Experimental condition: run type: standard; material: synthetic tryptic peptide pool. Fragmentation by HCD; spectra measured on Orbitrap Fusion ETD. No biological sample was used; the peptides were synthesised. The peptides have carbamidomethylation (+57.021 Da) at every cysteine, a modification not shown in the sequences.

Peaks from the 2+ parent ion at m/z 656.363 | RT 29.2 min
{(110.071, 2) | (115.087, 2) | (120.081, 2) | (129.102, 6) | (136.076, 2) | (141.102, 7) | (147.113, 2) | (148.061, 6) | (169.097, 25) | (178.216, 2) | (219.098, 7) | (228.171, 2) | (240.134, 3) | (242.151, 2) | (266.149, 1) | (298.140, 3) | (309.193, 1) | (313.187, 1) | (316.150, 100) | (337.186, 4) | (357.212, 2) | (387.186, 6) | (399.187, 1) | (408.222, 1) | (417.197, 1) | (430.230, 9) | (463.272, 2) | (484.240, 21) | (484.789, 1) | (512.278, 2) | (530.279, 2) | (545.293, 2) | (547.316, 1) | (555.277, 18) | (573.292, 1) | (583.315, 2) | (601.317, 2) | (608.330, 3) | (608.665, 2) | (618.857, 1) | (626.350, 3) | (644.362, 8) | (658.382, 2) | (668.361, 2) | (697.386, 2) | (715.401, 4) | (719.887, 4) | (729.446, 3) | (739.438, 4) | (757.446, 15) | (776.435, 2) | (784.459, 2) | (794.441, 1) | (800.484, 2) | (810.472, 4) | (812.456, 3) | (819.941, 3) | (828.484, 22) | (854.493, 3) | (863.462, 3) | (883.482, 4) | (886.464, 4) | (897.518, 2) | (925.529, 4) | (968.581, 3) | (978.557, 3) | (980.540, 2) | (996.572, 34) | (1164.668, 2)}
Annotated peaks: 148.061 y1, 219.098 y2, 316.150 y3, 387.186 y4, 484.240 y5, 555.277 y6, 668.361 y7, 228.171 b2, 357.212 b3, 644.362 b6, 757.446 b7, 828.484 b8, 925.529 b9, 463.272 b9++, 996.572 b10, 547.316 b11++, 1164.668 b12, 298.140 y3-H2O, 626.350 b6-H2O, 739.438 b7-H2O, 810.472 b8-H2O, 978.557 b10-H2O, 729.446 a7, 800.484 a8, 968.581 a10, 141.102 AP-CO internal, 169.097 AP internal, 240.134 APA internal, 266.149 PAP internal, 337.186 APAP internal, 417.197 ESSI internal
Best match: VKESSIIAPAPAE
Match confidence: 99%
Alternative assignments: none found
Theoretical neutral mass: 1310.7082 Da
Intensity explained: 78%
Order not shown by the fragments: V1-K2, S4-I6